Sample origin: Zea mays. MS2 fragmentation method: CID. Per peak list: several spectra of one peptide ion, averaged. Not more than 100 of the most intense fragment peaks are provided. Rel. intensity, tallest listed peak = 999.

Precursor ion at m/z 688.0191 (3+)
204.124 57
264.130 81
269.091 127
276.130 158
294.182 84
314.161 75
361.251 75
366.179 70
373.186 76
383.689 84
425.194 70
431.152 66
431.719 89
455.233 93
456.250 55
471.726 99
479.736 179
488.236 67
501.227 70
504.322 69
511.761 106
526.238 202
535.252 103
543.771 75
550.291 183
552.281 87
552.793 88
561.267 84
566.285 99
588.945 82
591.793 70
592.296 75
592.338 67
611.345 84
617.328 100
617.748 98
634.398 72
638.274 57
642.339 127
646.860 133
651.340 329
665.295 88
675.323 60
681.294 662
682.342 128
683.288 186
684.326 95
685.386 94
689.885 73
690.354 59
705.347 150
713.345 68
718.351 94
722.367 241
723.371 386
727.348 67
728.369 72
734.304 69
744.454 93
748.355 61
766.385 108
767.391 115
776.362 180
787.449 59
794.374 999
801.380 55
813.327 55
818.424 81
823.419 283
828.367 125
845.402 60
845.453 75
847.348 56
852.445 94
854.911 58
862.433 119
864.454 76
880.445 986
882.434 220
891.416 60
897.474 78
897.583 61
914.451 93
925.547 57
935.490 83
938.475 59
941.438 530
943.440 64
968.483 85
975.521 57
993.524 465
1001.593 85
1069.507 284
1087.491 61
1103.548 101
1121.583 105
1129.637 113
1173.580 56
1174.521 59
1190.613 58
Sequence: HISPMDIFQIGTATDIFR
Reliability: very strong
Alternatives: none close
Theoretical neutral mass: 2061.0353 Da; Matched intensity: 52%; Residues the ladder does not order: H1-D6, D15-R18
Interpreted peaks: {"276.13": "FQ internal", "431.15": "SPMD internal", "431.72": "y8-H2O^2+", "526.24": "b9-H2O^2+", "535.25": "b9^2+", "550.29": "y4", "552.28": "y10-H2O^2+", "552.79": "y10-NH3^2+", "591.79": "b10^2+", "592.30": "b10^2+ 13C", "651.34": "y5", "681.29": "b6", "682.34": "precursor-NH3^3+", "705.35": "y6-NH3", "722.37": "y6", "748.36": "b14-NH3^2+", "766.39": "a7", "776.36": "b7-H2O", "794.37": "b7", "823.42": "y7", "862.43": "y8-H2O", "880.45": "y8", "941.44": "b8", "975.52": "y9-H2O", "993.52": "y9", "1069.51": "b9", "1103.55": "y10-H2O", "1121.58": "y10"}